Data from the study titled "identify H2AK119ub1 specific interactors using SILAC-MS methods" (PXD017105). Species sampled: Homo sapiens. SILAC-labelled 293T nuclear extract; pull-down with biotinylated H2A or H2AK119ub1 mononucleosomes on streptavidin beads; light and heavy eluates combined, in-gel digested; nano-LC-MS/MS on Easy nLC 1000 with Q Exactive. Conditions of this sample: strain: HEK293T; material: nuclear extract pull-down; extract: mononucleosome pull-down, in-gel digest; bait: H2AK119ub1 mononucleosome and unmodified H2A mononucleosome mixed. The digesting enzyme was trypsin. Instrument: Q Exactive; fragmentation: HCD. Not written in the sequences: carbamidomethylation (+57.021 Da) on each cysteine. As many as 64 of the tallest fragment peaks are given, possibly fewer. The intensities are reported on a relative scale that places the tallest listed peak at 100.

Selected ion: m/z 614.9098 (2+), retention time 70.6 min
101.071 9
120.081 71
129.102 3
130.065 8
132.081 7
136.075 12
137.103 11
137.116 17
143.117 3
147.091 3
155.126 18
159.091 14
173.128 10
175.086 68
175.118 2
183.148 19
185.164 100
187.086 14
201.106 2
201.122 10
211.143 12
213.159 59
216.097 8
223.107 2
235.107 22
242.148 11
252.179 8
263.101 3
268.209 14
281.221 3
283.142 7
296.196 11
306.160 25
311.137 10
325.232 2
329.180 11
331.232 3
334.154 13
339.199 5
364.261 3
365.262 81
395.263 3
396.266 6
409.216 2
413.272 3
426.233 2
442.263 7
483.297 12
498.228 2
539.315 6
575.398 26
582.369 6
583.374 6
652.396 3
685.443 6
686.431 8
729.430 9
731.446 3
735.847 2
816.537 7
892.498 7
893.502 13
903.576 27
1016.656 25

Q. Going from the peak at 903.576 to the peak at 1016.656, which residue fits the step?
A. The match is leucine or isoleucine (L/I): gap 113.080, residue mass 113.084.

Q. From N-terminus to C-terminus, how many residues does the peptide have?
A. The peptide has 11 residues.

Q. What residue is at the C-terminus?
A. Lysine, written K.

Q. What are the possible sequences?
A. LVLSLQPIPLK[+8.0142]
Est. probability: 0.99
Next best: none

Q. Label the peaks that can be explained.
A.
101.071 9 Imm-Q
120.081 71 n/a
129.102 3 n/a
130.065 8 n/a
132.081 7 n/a
136.075 12 n/a
137.103 11 n/a
137.116 17 y1-H2O
143.117 3 n/a
147.091 3 n/a
155.126 18 y1
159.091 14 n/a
173.128 10 int(LS-CO)
175.086 68 n/a
175.118 2 n/a
183.148 19 int(PI-CO)
185.164 100 a2
187.086 14 n/a
201.106 2 n/a
201.122 10 int(LS)
211.143 12 int(PI)
213.159 59 b2
216.097 8 n/a
223.107 2 n/a
235.107 22 n/a
242.148 11 int(LQ)
252.179 8 n/a
263.101 3 n/a
268.209 14 y2
281.221 3 n/a
283.142 7 n/a
296.196 11 n/a
306.160 25 n/a
311.137 10 n/a
325.232 2 n/a
329.180 11 int(SLQ)
331.232 3 n/a
334.154 13 n/a
339.199 5 int(LQP)
364.261 3 n/a
365.262 81 y3
395.263 3 b4-H2O
396.266 6 n/a
409.216 2 n/a
413.272 3 b4
426.233 2 int(SLQP)
442.263 7 int(LSLQ)
483.297 12 n/a
498.228 2 n/a
539.315 6 n/a
575.398 26 y5
582.369 6 n/a
583.374 6 n/a
652.396 3 n/a
685.443 6 n/a
686.431 8 y6-NH3
729.430 9 n/a
731.446 3 n/a
735.847 2 n/a
816.537 7 y7
892.498 7 n/a
893.502 13 n/a
903.576 27 y8
1016.656 25 y9

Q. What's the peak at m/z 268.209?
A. m/z: 268.209 | Ion: y2 | Description: the last 2 residues (LK), charge 1+